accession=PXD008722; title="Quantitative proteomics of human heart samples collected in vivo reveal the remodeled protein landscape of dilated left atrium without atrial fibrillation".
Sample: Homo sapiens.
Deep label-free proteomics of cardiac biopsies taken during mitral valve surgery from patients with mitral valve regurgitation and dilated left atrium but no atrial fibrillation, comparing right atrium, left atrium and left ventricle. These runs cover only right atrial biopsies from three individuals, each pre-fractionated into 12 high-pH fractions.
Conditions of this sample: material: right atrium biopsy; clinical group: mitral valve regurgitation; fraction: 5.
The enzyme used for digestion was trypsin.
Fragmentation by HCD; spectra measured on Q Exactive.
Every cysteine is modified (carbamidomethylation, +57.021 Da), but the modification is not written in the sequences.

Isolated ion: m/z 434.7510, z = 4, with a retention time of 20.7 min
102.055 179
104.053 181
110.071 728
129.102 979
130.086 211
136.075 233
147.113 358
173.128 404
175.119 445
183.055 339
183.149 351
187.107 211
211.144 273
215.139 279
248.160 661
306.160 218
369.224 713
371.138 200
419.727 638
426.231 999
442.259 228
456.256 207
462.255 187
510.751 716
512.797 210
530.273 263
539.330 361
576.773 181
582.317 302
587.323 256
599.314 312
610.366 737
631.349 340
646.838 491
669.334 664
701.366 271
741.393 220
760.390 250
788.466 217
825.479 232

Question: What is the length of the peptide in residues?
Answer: It contains 15 residues.

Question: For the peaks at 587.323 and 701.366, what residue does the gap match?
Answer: With a residue mass of 114.043, asparagine (N) matches the gap of 114.043.

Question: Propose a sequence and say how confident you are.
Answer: SRKQSNPLLIHVDTK
Posterior probability: 99%

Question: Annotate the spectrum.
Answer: 129.102 = y1-H2O | 110.071 = immonium H | 248.160 = y2 | 147.113 = y1 | 599.314 = y5 | 701.366 = b6 | 587.323 = b5 | 825.479 = y7 | 130.086 = y1-NH3 | 512.797 = b9²⁺ | 456.256 = b8²⁺ | 462.255 = y4

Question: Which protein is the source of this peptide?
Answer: Prolyl endopeptidase (PREP, P48147), residues 663 to 677.